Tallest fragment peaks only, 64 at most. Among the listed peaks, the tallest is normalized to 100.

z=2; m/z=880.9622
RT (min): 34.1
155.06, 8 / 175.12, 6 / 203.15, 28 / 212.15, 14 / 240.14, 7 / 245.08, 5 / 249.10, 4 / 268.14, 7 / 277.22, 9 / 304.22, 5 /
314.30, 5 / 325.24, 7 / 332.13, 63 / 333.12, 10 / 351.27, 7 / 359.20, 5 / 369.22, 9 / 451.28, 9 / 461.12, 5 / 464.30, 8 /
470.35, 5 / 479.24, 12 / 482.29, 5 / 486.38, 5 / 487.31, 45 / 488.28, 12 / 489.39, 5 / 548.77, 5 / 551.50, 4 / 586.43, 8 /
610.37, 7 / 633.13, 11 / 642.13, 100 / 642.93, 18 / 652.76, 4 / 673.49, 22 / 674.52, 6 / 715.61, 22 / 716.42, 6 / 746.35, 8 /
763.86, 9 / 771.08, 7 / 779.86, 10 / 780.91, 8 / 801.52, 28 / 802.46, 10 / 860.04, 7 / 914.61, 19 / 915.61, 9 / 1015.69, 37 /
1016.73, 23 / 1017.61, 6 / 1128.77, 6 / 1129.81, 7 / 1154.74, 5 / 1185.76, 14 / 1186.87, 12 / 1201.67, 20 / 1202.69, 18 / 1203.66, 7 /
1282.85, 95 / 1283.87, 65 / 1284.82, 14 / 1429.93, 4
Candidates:
- SDEFPGITIQSVPSRK, high
Elemental formula: C77H125N21O26 | Calculated mass: 1759.9105 Da | Mass error: -0.3 ppm | Matched intensity: 73% | Bond coverage: 11 of 15 | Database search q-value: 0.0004 | Measured neutral mass: 1759.910 Da | Order not shown by the fragments: S1-D2, P13-K16
Identified fragments: {"487.31": "y4", "586.43": "y5", "673.49": "y6", "801.52": "y7", "914.61": "y8", "1015.69": "y9", "1128.77": "y10", "1185.76": "y11", "1282.85": "y12", "642.13": "y12++", "1429.93": "y13", "715.61": "y13++", "779.86": "y14++", "203.15": "b2", "332.13": "b3", "479.24": "b4", "746.35": "b7", "470.35": "y4-NH3", "771.08": "y14-H2O++", "314.30": "b3-H2O", "461.12": "b4-H2O", "175.12": "a2", "304.22": "a3", "451.28": "a4", "633.13": "y12-H2O++ or b6", "488.28": "y4 isotope", "674.52": "y6 isotope", "802.46": "y7 isotope", "915.61": "y8 isotope", "1016.73": "y9 isotope", "1186.87": "y11 isotope", "1283.87": "y12 isotope"}

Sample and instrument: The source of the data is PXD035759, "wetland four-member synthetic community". A four-species synthetic wetland community (cellulolytic fermenter, sulfate reducer, hydrogenotrophic and acetoclastic methanogens) was grown on cellulose for 7 days, with or without daily sulfate addition, to study cross-feeding and the response to sulfate intrusion. Experimental condition: organism: Ruminiclostridium cellulolyticum + Desulfovibrio vulgaris + Methanospirillum hungatei + Methanosaeta concilii; strain: H10 + Hildenborough + JF-1 + GP6; material: cells (quad-culture cell pellet); medium: modified VM medium with 10 g/L cellulose. Protein cleavage by trypsin. The instrument in this experiment was LTQ Orbitrap Elite; ions were fragmented by HCD. MS2 resolution: low (0.5 m/z tolerance).